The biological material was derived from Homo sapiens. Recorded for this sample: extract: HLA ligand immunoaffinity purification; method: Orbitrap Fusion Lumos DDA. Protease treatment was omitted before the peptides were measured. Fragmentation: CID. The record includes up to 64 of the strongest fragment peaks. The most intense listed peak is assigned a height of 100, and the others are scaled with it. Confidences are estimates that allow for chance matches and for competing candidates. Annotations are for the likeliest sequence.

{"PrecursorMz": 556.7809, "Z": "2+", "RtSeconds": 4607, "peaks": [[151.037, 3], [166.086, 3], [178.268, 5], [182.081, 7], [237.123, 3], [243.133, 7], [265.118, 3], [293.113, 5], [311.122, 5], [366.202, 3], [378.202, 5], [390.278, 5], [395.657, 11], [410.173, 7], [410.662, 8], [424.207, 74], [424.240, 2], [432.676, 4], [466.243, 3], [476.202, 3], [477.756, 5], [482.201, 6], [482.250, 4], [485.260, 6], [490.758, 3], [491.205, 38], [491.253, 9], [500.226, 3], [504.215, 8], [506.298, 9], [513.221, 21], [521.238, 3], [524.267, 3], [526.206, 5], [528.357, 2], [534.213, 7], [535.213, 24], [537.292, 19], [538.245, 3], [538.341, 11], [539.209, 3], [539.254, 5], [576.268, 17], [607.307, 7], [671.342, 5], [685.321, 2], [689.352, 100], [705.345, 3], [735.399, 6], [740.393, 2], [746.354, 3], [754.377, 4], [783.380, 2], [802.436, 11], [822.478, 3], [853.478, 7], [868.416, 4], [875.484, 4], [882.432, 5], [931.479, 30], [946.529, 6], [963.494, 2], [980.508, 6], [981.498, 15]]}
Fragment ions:
mz,ion
182.081,y1
311.122,y2
424.207,y3
537.292,y4
576.268,b5
689.352,b6
802.436,b7
931.479,b8
293.113,y2-H2O
671.342,b6-H2O
243.133,internal-LE
First choice: TVM[Oxidation]DLLLEY (confidence 99%)
Modifications: oxidation on M3 | Theoretical neutral mass: 1111.5471 Da | Bonds covered: 4 of 8 | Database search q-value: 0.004 | Taxon: Homo sapiens